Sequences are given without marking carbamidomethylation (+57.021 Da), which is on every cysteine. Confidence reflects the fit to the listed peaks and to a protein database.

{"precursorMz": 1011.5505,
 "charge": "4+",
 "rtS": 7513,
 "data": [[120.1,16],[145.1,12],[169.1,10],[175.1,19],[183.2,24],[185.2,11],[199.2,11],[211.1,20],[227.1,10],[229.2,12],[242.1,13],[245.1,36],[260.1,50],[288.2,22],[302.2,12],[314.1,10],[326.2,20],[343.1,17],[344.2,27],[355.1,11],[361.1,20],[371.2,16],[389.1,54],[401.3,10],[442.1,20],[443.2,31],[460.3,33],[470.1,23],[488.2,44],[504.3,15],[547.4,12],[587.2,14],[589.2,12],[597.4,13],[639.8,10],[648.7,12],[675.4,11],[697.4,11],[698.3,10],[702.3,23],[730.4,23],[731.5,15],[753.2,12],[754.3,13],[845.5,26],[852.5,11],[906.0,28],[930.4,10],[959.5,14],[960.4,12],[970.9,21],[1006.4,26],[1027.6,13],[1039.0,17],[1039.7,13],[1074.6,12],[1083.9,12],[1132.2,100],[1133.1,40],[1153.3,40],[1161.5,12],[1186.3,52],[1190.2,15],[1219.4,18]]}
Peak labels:
* 1132.2 = y20²⁺
* 389.1 = b4
* 1186.3 = y32³⁺
* 260.1 = b3
* 488.2 = b5
* 1153.3 = y31³⁺
* 906.0 = y16²⁺
* 845.5 = y7
* 702.3 = b7
* 730.4 = y6
* 288.2 = y2
* 361.1 = a4
* 175.1 = y1
* 371.2 = b4-H2O
* 504.3 = y4
* 587.2 = b6
* 242.1 = b3-H2O
* 1083.9 = y19²⁺
* 145.1 = b2
Candidate: SGDEVVDQVVRPTGLLDPIIEVRPVATQVDDLLSEIR [90%]
Modified residues: none | Formula: C176H296N48O60 | Precursor error: +3.5 ppm | Backbone bonds with an ion: 14 of 36 | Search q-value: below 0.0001 | Observed mass: 4042.173 Da

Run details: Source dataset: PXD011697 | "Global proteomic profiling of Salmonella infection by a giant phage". Origin (species): Salmonella phage SPN3US. Sample conditions: material: cells; medium: M9CA medium with glucose. The sample was digested using trypsin. Instrument of acquisition: Orbitrap Fusion Lumos. Fragment tolerance: 0.5 m/z.